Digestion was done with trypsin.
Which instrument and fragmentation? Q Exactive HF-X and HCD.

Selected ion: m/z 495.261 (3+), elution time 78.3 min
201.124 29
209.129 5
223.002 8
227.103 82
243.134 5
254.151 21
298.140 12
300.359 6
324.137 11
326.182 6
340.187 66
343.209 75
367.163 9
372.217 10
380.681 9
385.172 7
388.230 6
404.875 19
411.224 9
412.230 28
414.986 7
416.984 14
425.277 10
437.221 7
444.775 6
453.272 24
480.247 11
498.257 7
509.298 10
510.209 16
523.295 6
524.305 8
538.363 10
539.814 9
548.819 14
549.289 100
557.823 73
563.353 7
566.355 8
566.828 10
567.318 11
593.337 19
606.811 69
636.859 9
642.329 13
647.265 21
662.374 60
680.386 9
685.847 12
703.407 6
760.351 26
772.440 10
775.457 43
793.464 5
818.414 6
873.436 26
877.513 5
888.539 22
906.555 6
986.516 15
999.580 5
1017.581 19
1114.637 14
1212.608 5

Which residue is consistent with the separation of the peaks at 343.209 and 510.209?
Delta = 167.000; match: serine (S) with phosphorylation (residue mass 166.998).

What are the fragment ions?
| m/z | ion |
|---|---|
| 549.289 | y5-H3PO4 |
| 227.103 | int. PE |
| 343.209 | y3 |
| 557.823 | y10-H3PO4^2 |
| 606.811 | y10^2 |
| 340.187 | int. PEL |
| 662.374 | y6-H3PO4 |
| 775.457 | y7-H3PO4 |
| 201.124 | b2 |
| 412.230 | y4-H3PO4 |
| 760.351 | y6 |
| 873.436 | y7 |
| 453.272 | int. PELL |
| 888.539 | y8-H3PO4 |
| 647.265 | y5 |
| 254.151 | b3-H2O |
| 1017.581 | y9-H3PO4 |
| 404.875 | y10^3 |
| 510.209 | y4 |
| 986.516 | y8 |
| 1114.637 | y10-H3PO4 |
| 642.329 | y11^2 |
| 685.847 | y12^2 |
| 298.140 | int. APE |
| 324.137 | y5^2 |
| 480.247 | b5-H2O |
| 509.298 | y9-H3PO4^2 |
| 380.681 | y6^2 |
| 636.859 | y12-H3PO4^2 |
| 411.224 | int. APEL |
| 566.355 | int. PELLL |
| 437.221 | y7^2 |
| 385.172 | int. SAPE |
| 498.257 | b5 |
| 444.775 | y8-H3PO4^2 |
| 388.230 | y7-H3PO4^2 |
| 326.182 | y3-NH3 |
| 243.134 | int. EL |
| 1212.608 | y10 |

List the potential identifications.
ISAPELLLHS(+79.97)PAR (very high, 99%)